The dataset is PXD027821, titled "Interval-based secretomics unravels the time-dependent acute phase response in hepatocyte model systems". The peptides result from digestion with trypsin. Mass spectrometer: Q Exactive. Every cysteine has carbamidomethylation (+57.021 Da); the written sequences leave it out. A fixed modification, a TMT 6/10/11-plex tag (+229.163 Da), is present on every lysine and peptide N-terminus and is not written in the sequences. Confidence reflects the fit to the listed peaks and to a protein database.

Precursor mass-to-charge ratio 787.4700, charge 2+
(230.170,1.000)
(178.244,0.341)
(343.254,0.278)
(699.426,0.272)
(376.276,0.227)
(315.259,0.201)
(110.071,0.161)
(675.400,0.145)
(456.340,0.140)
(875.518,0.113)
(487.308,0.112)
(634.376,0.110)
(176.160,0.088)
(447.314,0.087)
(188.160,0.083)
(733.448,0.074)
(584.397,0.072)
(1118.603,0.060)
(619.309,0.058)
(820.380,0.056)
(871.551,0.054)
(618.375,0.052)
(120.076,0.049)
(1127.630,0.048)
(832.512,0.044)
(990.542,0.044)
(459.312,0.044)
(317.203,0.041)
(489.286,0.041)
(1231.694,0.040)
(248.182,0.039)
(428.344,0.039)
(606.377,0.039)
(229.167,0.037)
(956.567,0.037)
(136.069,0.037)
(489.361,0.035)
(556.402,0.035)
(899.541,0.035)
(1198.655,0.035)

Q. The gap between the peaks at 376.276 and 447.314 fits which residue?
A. The two peaks differ by 71.038; this matches alanine (A), residue mass 71.037.

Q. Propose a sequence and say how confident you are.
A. LLQDSLGGNAK [very high]

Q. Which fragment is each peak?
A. whole tag (230.17) | a1 (315.26) | b1 (343.25) | y1 (376.28) | a2 (428.34) | y2 (447.31) | b2 (456.34) | a3 (556.40) | b3 (584.40) | y4 (618.38) | y5 (675.40) | b4 (699.43) | a6 (871.55) | y7 (875.52) | b6 (899.54) | b7 (956.57) | y8 (990.54) | y9 (1118.60) | b9 (1127.63) | b10 (1198.66) | y10 (1231.69)

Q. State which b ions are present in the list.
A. b1, b2, b3, b4, b6, b7, b9 and b10.